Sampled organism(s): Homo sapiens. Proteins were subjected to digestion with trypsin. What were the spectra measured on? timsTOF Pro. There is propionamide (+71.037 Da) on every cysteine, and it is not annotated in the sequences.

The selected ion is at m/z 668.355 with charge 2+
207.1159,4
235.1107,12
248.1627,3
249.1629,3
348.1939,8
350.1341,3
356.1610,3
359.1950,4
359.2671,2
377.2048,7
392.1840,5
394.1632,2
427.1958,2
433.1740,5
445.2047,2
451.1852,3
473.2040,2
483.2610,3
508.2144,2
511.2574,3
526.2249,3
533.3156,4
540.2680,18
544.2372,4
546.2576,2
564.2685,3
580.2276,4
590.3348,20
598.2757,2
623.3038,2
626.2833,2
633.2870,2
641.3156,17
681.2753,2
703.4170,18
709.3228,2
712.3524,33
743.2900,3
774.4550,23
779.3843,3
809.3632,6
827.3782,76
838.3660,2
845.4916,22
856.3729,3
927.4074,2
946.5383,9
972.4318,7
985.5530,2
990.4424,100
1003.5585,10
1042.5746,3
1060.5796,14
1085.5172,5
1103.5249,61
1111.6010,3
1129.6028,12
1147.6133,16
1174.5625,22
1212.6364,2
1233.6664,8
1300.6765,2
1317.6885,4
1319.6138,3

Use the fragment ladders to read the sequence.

The precursor at m/z 668.355 with charge 2+ has a neutral mass of 1334.695 Da.

Reading from the C-terminal end, the y series starts at water plus a proton (19.018):
y ion 359.2671: +340.2493 = a gap that this step does not resolve
y ion 533.3156: +174.0485 = C(+71.04)
y ion 590.3348: +57.0192 = G
y ion 703.4170: +113.0822 = L/I
y ion 774.4550: +71.0380 = A
y ion 845.4916: +71.0366 = A
y ion 946.5383: +101.0467 = T
y ion 1003.5585: +57.0202 = G
y ion 1060.5796: +57.0211 = G
y ion 1147.6133: +87.0337 = S
From the end of the y ladder to the whole peptide (MH+): 188.09 = possibly S + T

From these steps alone: <gap 188.09>SGGTAALGC<gap 340.2493>. L stands for leucine or isoleucine, which have the same mass.

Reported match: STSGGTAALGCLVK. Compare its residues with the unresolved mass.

Gap 188.09 -> ST (188.080)
Gap 340.2493 -> LVK (340.247)
Peptide mass: 1334.686 Da (calculated).

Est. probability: 0.99
Explained peaks: 359.2671 [y3], 473.2040 [b6-18], 533.3156 [y4], 544.2372 [b7-18], 590.3348 [y5], 633.2870 [b8], 703.4170 [y6], 774.4550 [y7], 845.4916 [y8], 946.5383 [y9], 985.5530 [y10-18], 1003.5585 [y10], 1042.5746 [y11-18], 1060.5796 [y11], 1129.6028 [y12-18], 1147.6133 [y12]